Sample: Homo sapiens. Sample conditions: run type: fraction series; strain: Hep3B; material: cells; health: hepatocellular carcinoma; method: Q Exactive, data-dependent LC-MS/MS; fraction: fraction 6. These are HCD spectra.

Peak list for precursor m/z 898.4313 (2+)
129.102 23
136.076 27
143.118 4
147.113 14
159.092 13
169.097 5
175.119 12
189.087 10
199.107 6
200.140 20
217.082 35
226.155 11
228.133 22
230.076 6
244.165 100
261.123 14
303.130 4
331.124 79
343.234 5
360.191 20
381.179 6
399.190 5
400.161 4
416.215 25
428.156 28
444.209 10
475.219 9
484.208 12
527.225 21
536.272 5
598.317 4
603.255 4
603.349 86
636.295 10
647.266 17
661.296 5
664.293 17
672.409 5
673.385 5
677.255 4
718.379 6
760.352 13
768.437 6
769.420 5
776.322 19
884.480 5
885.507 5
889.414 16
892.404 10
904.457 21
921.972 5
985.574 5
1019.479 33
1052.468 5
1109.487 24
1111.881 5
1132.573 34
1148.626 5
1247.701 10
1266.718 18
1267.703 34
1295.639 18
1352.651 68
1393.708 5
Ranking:
1. TDNIGYIDWDPYVPK (prob. 99%)
Monoisotopic mass: 1794.8465 Da
Explained intensity: 73%
Bonds covered: 12 of 14
From protein: Proteasome activator complex subunit 4 (PSME4, Q14997)
Protein positions: 264-278
Protein's organism: Homo sapiens
Precursor neutral mass: 1794.848 Da
Explained peaks:
147.113 → y1
244.165 → y2
343.234 → y3
603.349 → y5
718.379 → y6
904.457 → y7
1019.479 → y8
1132.573 → y9
1295.639 → y10
1352.651 → y11
217.082 → b2
331.124 → b3
444.209 → b4
664.293 → b6
892.404 → b8
129.102 → y1-H2O
226.155 → y2-H2O
484.208 → b5-NH3
647.266 → b6-NH3
760.352 → b7-NH3
189.087 → a2
303.130 → a3
416.215 → a4
636.295 → a6
200.140 → internal NI-CO
228.133 → internal NI
230.076 → internal DN
261.123 → internal PY
360.191 → internal PYV
475.219 → internal DPYV
136.076 → immonium Y
159.092 → immonium W